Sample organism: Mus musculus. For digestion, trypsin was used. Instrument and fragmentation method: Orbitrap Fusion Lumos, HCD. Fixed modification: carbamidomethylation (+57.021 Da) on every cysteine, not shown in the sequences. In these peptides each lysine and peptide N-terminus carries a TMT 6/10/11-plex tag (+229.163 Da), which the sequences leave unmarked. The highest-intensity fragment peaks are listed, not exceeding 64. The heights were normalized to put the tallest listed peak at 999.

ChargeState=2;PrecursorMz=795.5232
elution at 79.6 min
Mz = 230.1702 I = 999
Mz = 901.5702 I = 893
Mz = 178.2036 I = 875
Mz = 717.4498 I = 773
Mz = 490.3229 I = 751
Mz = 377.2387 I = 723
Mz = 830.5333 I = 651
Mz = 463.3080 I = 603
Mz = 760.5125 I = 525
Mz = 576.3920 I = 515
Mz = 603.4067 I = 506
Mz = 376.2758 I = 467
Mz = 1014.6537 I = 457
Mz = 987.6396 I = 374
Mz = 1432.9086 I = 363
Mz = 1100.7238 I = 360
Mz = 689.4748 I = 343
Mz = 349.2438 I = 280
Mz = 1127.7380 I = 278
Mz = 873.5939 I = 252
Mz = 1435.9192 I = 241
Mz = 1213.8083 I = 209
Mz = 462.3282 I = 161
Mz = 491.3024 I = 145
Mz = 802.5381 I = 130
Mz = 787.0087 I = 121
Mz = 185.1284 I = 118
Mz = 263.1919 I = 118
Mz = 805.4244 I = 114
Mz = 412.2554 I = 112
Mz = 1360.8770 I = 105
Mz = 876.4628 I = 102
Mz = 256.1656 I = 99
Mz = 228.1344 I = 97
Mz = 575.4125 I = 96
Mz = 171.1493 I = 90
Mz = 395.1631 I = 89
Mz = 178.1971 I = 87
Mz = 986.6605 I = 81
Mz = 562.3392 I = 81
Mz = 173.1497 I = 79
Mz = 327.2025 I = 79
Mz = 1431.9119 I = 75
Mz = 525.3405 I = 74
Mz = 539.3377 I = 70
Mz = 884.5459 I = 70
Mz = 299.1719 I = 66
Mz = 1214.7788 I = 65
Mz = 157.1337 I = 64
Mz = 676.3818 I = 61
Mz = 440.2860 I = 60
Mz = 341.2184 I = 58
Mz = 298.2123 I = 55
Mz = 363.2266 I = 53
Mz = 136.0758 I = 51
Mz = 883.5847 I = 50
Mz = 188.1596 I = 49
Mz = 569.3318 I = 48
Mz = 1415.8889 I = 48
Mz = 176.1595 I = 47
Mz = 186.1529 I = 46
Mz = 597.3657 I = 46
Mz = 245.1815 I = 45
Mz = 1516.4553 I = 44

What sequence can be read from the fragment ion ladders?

The precursor at m/z 795.5232, charge 2+, has a neutral mass of 1589.032 Da.

Reading the y ions from the C-terminus, with water plus a proton (19.018) as the start:
y1 376.2758: +357.2580 = K(+229.16)
y2 463.3080: +87.0322 = S
y3 576.3920: +113.0840 = L/I
y4 689.4748: +113.0828 = L/I
y5 760.5125: +71.0377 = A
y6 873.5939: +113.0814 = L/I
y7 987.6396: +114.0457 = N
y8 1100.7238: +113.0842 = L/I
y9 1213.8083: +113.0845 = L/I
From the last y ion up to MH+: 376.23 = F with the terminal +229.16

Reading the b ions from the N-terminus, with a proton (1.007) as the start:
b1 377.2387: +376.2314 = F with the terminal +229.16
b2 490.3229: +113.0842 = L/I
b3 603.4067: +113.0838 = L/I
b4 717.4498: +114.0431 = N
b5 830.5333: +113.0835 = L/I
b6 901.5702: +71.0369 = A
b7 1014.6537: +113.0835 = L/I
b8 1127.7380: +113.0843 = L/I
b9 1214.7788: +87.0408 = S
From the last b ion up to MH+ less water: 357.25 = K(+229.16)

The match is the peptide FLLNLAIISK. Its calculated mass is 1589.032 Da. Note that the steps do not separate L from I.

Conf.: very strong, 99%
Annotated peaks: 157.1337 internal LA-CO | 185.1284 internal LA | 228.1344 internal LN | 230.1702 cleaved tag | 298.2123 internal LAI | 299.1719 internal NLA | 341.2184 internal LLN | 349.2438 a1+ | 376.2758 y1+ | 377.2387 b1+ | 412.2554 internal LNLA | 462.3282 a2+ | 463.3080 y2+ | 490.3229 b2+ | 575.4125 a3+ | 576.3920 y3+ | 603.4067 b3+ | 689.4748 y4+ | 717.4498 b4+ | 760.5125 y5+ | 787.0087 parent-NH3++ | 802.5381 a5+ | 830.5333 b5+ | 873.5939 y6+ | 884.5459 b6-NH3+ | 901.5702 b6+ | 986.6605 a7+ | 987.6396 y7+ | 1014.6537 b7+ | 1100.7238 y8+ | 1127.7380 b8+ | 1213.8083 y9+ | 1214.7788 b9+